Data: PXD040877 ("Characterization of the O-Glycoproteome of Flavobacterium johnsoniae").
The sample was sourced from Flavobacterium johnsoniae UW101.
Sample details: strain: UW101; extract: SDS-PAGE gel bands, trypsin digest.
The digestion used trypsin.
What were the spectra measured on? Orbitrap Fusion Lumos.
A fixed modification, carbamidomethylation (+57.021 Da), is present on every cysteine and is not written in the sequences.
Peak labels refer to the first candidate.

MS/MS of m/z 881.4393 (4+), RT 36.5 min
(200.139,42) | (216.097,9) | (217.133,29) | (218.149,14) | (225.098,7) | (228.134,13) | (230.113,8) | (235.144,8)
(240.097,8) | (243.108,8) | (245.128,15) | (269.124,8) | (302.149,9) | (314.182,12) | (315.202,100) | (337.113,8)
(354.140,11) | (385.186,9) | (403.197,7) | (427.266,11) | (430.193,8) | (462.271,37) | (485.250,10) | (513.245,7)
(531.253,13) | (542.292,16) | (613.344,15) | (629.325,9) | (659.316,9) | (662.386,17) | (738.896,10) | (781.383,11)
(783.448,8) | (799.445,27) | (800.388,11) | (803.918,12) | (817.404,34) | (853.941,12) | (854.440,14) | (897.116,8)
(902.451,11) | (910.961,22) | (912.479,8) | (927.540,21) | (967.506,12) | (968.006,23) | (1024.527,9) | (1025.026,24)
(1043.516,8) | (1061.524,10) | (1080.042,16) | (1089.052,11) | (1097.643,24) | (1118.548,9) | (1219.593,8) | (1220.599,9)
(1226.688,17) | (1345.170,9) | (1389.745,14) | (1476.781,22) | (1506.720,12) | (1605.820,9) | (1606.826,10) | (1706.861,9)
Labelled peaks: y2 at 218.149 | y3 at 315.202 | y4 at 462.271 | y6 at 662.386 | y7 at 799.445 | y8 at 927.540 | y10 at 1097.643 | y11 at 1226.688 | y12 at 1389.745 | y13 at 1476.781 | y13++ at 738.896 | y14 at 1605.820 | y15 at 1706.861 | y15++ at 853.941 | y16++ at 910.961 | y17++ at 967.506 | y18++ at 1024.527 | b2 at 200.139 | b3 at 314.182 | b4 at 427.266 | b5 at 542.292 | b6 at 629.325 | b8 at 817.404 | b10 at 1061.524 | b11 at 1118.548 | b12 at 1219.593 | y16-NH3++ at 902.451 | y19-NH3++ at 1080.042 | y24-NH3++ at 1345.170 | b10-H2O at 1043.516 | internal NT at 216.097 | internal PF-CO at 217.133 | internal HS at 225.098 | internal NI at 228.134 | internal TQ at 230.113 | internal QN at 243.108 | internal PF at 245.128 | internal PFG at 302.149 | internal TPFG at 403.197 | internal NIDS at 430.193 | internal HSIF at 485.250 | internal PFGTQ at 531.253 | internal PFGTQQ at 659.316 | y15++ M+1 at 854.440 | y17++ M+1 at 968.006 | b12 M+1 at 1220.599 | y14 M+1 at 1606.826
Match: AKNIDSSTPFGTQQNLNTESYEGIKHSIFPAK
Assignment confidence: 0.99
Also possible: none
Modified residues: none | Error: -4.1 ppm | Bonds covered: 24 of 31 | Measured neutral mass: 3521.728 Da